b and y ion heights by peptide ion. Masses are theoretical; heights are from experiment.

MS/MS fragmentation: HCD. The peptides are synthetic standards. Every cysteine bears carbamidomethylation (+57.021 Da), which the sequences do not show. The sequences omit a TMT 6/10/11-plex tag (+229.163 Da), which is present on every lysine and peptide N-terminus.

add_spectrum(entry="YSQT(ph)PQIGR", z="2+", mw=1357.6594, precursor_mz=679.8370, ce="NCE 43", moz=[175.119, 232.140, 345.224, 393.234, 473.283, 480.266, 570.336, 608.324], intensity=[500, 220, 110, 350, 20, 290, 999, 380], ann=["y1", "y2", "y3", "b1", "y4", "b2", "y5", "b3"])

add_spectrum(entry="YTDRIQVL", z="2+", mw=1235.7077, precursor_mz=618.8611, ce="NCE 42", moz=[132.102, 231.170, 383.208, 393.234, 439.750, 494.281, 503.780, 609.308, 628.414, 743.441, 844.489, 878.493], intensity=[258, 276, 603, 517, 103, 379, 396, 999, 655, 103, 190, 103], ann=["y1", "y2", "b4^2", "b1", "b5^2", "b2", "b6^2", "b3", "y5", "y6", "y7", "b5"])

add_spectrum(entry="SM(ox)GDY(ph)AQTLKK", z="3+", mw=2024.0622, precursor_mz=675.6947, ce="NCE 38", moz=[317.202, 367.270, 376.276, 423.812, 464.238, 474.336, 521.259, 538.366, 573.884, 636.286, 695.399, 733.534, 752.912, 781.423, 825.404, 846.618, 879.316, 947.665, 950.353, 1075.724, 1078.411, 1146.761], intensity=[599, 320, 999, 549, 200, 539, 40, 230, 210, 320, 579, 220, 80, 440, 90, 110, 50, 120, 60, 50, 30, 20], ann=["b1", "y2^2", "y1", "y3^2", "b2", "y4^2", "b3", "y5^2", "y6^2", "b4", "y7^2", "y2", "y8^2", "y9^2", "b10^2", "y3", "b5", "y4", "b6", "y5", "b7", "y6"])